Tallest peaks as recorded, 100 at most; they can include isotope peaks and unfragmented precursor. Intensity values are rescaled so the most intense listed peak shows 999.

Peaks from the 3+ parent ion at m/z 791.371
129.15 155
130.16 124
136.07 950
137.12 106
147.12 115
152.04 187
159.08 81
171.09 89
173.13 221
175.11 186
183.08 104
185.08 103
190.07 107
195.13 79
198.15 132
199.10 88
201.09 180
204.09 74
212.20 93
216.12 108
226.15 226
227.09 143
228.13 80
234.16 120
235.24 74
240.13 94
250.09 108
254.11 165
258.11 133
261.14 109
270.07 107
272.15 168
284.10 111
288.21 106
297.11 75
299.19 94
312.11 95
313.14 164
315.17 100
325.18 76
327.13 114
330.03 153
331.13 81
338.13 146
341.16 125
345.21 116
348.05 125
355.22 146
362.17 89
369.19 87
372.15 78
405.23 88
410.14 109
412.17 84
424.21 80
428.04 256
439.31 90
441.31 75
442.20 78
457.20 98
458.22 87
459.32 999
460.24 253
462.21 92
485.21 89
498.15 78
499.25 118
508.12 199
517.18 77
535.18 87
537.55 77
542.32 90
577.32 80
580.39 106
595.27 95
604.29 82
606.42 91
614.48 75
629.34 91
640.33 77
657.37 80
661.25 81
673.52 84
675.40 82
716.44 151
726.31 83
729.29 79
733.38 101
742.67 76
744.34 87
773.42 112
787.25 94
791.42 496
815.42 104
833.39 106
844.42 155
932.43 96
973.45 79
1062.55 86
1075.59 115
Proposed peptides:
1. LSAASSASS(ph)LASAGSAEGASGIPQSK [very low, 35%]
2. LSAASSASSLASAGS(ph)AEGASGIPQSK [very low, 20%]
3. LSAASSASSLAS(ph)AGSAEGASGIPQSK [very low, 15%]
4. LSAAS(ph)SASSLASAGSAEGASGIPQSK [very low, 15%]
Localization is not certain.
Source protein: ABI gene family member 3 (Abi3, Q8BYZ1)
Location: 205-230
Labelled peaks, assuming the first: 147.12 [y1] | 173.13 [a2] | 183.08 [b2-18] | 201.09 [b2] | 234.16 [y2] | 254.11 [b3-18] | 272.15 [b3] | 315.17 [a4 or y6^2] | 325.18 [b4-18] | 345.21 [y3-17] | 362.17 [y3] | 412.17 [b5-18] | 441.31 [y4-18] | 442.20 [y4-17] | 459.32 [y4] | 460.24 [y4 13C] | 499.25 [b6-18] | 517.18 [b6] | 629.34 [y6] | 675.40 [b8] | 716.44 [y7] | 744.34 [b9-98 or b18-98^2] | 844.42 [y9] | 973.45 [y10]

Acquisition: Species sampled: Mus musculus. The measurements were made on Orbitrap Fusion Lumos. Fragment m/z values are accurate only to about 0.5.